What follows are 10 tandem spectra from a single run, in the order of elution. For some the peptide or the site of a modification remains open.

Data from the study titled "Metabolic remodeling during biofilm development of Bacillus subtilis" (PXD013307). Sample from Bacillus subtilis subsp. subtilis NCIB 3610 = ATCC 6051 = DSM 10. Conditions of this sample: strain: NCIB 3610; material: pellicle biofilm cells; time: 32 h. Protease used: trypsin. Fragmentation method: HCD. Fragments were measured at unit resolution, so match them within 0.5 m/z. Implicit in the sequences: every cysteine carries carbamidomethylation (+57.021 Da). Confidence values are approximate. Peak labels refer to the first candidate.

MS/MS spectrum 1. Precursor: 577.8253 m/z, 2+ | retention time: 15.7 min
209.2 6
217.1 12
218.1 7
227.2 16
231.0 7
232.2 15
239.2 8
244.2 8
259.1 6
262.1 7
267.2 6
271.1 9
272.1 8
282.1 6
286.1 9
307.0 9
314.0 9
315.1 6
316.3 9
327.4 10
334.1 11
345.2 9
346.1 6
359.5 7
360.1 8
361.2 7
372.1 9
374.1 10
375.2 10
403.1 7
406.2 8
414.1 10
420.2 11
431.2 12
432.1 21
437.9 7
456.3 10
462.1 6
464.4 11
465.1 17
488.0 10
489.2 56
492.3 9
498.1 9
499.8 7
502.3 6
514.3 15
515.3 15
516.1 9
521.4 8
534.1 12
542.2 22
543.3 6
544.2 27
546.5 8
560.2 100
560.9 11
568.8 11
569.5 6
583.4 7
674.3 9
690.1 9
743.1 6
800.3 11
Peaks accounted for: no ion series assigned
Proposed peptide: no confident match

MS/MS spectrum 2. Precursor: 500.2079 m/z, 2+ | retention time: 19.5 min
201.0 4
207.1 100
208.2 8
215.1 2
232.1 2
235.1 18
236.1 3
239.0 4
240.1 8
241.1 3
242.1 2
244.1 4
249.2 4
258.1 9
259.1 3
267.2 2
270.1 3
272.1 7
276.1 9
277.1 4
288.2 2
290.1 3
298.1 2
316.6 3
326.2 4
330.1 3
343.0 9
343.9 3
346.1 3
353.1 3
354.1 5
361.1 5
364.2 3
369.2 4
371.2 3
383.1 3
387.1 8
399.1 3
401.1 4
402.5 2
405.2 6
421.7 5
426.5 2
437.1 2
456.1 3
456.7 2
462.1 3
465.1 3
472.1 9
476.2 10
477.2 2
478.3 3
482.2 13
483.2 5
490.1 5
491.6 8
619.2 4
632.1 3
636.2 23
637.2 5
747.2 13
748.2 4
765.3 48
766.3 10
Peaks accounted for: no ion series assigned
Proposed peptide: no reliable match

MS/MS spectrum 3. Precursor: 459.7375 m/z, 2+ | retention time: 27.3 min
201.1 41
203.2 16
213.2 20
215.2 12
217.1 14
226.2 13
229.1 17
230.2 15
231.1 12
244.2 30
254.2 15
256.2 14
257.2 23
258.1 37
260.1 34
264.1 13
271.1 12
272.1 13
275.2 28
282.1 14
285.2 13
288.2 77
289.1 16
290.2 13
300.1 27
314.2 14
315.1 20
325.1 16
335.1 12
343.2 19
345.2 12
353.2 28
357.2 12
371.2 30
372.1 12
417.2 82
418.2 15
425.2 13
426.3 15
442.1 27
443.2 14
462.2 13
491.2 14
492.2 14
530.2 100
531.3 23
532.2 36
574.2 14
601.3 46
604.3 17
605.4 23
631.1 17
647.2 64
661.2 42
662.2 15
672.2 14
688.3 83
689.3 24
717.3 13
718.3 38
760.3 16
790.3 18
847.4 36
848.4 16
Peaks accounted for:
m/z 275.2: y2
m/z 574.2: y4
m/z 661.2: y5
m/z 790.3: y6
m/z 847.4: y7
m/z 258.1: b3
m/z 345.2: b4
m/z 257.2: y2-H2O
m/z 662.2: y5 iso1
m/z 848.4: y7 iso1
Proposed peptide: AGESLWQK (confidence 70%) or anything else (confidence 30%)

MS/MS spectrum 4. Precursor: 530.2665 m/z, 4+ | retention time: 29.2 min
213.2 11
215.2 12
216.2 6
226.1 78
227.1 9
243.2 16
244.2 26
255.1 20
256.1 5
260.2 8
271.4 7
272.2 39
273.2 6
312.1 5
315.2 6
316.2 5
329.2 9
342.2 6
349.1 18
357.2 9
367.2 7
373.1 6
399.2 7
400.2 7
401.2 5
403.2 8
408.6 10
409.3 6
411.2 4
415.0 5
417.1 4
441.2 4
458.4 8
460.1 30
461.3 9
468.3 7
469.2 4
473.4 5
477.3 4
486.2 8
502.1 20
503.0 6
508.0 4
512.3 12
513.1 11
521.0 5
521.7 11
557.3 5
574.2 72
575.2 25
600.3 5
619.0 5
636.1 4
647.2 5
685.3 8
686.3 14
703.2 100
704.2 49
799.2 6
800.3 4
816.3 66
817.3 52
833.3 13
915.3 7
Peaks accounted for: no ion series assigned
Proposed peptide: no peptide assigned

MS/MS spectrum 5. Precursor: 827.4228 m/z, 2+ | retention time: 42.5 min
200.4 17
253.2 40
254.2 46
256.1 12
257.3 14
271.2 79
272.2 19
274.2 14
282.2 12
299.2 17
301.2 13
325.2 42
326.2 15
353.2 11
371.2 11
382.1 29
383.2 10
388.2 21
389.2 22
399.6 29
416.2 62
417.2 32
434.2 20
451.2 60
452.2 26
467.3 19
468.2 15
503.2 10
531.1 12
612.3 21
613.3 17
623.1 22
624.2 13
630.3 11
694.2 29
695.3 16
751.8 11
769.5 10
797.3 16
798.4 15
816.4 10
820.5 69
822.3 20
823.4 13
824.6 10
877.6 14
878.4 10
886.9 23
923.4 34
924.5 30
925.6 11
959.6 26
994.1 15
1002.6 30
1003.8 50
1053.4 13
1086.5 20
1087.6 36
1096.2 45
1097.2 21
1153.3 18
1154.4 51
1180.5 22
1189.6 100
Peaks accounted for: no ion series assigned
Proposed peptide: not identified

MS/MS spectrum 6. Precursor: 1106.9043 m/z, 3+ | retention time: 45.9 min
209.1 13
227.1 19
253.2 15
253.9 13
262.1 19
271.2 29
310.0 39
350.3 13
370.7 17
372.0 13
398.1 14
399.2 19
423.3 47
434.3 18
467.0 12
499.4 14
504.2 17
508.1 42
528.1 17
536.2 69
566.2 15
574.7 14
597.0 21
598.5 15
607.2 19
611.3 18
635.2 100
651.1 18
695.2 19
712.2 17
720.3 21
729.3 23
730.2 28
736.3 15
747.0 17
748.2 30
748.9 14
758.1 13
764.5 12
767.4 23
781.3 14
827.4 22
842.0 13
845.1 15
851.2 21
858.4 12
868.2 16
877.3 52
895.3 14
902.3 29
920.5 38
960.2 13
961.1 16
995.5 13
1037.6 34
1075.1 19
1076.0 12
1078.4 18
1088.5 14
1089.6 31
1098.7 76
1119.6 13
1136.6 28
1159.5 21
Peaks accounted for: no ion series assigned
Proposed peptide: unassigned

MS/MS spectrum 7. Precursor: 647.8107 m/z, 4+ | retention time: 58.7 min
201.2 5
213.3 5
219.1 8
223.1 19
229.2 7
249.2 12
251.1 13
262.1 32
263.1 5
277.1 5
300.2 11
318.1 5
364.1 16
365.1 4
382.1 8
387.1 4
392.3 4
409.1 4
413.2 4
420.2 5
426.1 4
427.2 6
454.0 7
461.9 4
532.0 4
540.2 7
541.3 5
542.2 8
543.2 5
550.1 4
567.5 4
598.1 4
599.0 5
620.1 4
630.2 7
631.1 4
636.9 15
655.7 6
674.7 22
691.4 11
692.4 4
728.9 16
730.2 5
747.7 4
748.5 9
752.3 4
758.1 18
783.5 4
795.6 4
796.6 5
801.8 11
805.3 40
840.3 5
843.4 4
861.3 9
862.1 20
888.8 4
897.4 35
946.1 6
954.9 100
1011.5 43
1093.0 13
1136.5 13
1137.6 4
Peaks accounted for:
m/z 262.1: y2
m/z 691.4: y11++
m/z 805.3: y13++
m/z 861.3: y14++
m/z 897.4: y15++
m/z 636.9: y16+++
m/z 674.7: y17+++
m/z 1093.0: y18++
m/z 728.9: y18+++
m/z 758.1: y19+++
m/z 801.8: y20+++
m/z 318.1: b3
m/z 300.2: b3-H2O
m/z 387.1: b4-H2O
m/z 954.9: y16++ or b17-H2O++
Proposed peptide: SVMSYIDAINLAMKEEMERDSR (confidence 98%)
PTMs: none | Residues the ladder does not order: S1-V2, N10-L11, A12-D20, S21-R22

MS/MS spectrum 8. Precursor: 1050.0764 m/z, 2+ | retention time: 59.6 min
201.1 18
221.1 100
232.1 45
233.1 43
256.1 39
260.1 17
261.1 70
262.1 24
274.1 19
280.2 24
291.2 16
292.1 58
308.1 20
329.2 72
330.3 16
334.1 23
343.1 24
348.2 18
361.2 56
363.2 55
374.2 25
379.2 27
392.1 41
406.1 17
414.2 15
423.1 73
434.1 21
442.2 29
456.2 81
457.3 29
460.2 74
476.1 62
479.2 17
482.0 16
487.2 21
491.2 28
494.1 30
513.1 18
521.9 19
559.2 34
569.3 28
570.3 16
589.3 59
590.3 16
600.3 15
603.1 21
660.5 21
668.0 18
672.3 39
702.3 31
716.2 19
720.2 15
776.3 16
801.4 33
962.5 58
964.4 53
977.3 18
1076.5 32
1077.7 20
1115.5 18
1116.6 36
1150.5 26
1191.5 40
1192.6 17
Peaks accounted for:
m/z 456.2: y4
m/z 569.3: y5
m/z 1115.5: y10
m/z 201.1: b2
m/z 329.2: b3
m/z 442.2: b4
m/z 513.1: b5
m/z 414.2: a4
m/z 457.3: y4 iso1
Proposed peptide: AEQIATGLTVGSWTDLPLVK (confidence 70%) or anything else (confidence 30%)

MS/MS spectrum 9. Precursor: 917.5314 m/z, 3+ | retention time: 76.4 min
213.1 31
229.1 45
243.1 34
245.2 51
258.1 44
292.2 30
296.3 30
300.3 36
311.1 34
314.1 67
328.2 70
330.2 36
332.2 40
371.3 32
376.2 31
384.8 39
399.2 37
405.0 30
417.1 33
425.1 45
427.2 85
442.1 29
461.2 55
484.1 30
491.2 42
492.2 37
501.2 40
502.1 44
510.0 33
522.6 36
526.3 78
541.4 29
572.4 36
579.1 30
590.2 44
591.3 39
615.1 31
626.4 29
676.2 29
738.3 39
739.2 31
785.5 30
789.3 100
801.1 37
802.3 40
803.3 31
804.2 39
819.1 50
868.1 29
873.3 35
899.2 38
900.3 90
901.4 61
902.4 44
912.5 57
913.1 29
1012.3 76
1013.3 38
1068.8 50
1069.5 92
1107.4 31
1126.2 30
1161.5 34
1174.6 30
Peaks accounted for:
m/z 501.2: y5
m/z 912.5: y18++
m/z 1012.3: y20++
m/z 1068.8: y21++
m/z 245.2: b2
m/z 332.2: b3
m/z 502.1: b5
m/z 484.1: b5-H2O
Proposed peptide: DESVAILTVPAVAAQSITDRLVALGIK (confidence 80%) or anything else (confidence 20%)

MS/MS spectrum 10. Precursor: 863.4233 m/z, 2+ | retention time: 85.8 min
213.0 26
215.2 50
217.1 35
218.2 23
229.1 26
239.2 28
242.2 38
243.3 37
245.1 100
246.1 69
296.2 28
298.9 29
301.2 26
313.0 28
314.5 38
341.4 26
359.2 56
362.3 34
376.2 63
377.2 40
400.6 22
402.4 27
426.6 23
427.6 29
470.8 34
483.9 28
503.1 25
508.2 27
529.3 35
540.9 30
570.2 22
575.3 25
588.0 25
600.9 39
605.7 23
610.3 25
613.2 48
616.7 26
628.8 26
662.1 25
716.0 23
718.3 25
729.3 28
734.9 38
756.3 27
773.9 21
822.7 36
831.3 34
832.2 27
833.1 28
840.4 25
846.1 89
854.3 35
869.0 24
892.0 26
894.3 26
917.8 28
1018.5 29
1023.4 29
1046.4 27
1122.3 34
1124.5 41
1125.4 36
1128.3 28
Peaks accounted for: no ion series assigned
Proposed peptide: no confident match